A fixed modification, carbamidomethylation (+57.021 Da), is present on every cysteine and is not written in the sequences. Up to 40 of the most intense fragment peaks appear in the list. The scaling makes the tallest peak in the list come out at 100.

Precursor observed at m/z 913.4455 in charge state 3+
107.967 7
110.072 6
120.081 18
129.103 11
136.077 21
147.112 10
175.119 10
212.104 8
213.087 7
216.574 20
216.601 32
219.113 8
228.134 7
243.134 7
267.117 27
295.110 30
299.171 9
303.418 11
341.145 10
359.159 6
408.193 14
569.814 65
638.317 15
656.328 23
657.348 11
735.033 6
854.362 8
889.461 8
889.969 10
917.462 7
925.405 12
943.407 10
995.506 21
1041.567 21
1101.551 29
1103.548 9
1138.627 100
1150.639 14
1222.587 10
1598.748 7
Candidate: YMLEPDPDKRPDIYQVSYFSFK
Reliability: fairly confident
PTMs: none; Elemental formula: C128H184N28O37S; Error: +1.8 ppm; Backbone bonds with an ion: 6 of 21; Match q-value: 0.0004; Observed mass: 2737.315 Da; Residues whose order the peaks leave open: Y1-M2, P5-D6, P7-D8, K9-F21
Peak identities: y1 at 147.112 | y14++ at 889.461 | y16++ at 995.506 | y18++ at 1101.551 | b2 at 295.110 | b3 at 408.193 | y1-H2O at 129.103 | a2 at 267.117 | immonium F at 120.081 | immonium Y at 136.077 | y14++ iso1 at 889.969

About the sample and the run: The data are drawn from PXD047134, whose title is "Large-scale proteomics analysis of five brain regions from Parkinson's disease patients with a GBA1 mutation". The biological source of the sample is Homo sapiens. Sample details: material: brain tissue; clinical group: idiopathic Parkinson's disease. Peptides were generated by digestion with trypsin. The measurements used Q Exactive HF as the mass spectrometer and HCD for fragmentation.